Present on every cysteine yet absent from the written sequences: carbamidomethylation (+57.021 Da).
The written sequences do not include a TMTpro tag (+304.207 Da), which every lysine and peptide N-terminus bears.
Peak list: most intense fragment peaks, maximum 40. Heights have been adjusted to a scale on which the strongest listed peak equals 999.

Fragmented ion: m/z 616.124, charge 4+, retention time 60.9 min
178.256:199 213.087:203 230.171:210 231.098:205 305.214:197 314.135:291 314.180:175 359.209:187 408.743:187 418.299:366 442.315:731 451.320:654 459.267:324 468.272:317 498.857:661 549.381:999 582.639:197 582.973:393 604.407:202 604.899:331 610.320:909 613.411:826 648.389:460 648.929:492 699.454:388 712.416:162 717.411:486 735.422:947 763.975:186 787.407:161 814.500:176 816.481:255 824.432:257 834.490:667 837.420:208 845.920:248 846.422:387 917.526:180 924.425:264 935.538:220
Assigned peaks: int. TE-H2O (213.087) | int. TE (231.098) | cleaved tag (305.214) | b1 (418.299) | y2++ (442.315) | y1 (451.320) | y3++ (498.857) | y4++ (549.381) | y5-H2O++ (604.407) | y5-NH3++ (604.899) | y5++ (613.411) | b3 (648.389) | y6++ (648.929) | y7++ (699.454) | b4-H2O (717.411) | b4 (735.422) | y8++ (763.975) | y9++ (814.500) | b5-H2O (816.481) | b5 (834.490) | b6-H2O (917.526) | b6 (935.538)
Suggested sequence: ITESVTETAQTIKK (0.99)
Calculated mass: 2460.4621 Da
Bond coverage: 12 of 13
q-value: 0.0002
Measured neutral mass: 2460.467 Da

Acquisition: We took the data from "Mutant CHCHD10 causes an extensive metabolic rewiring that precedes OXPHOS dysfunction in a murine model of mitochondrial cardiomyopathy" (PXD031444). Organism(s): Mus musculus. Experimental condition: material: heart. The peptides result from digestion with trypsin. Spectra were recorded on Orbitrap Fusion Lumos using HCD fragmentation.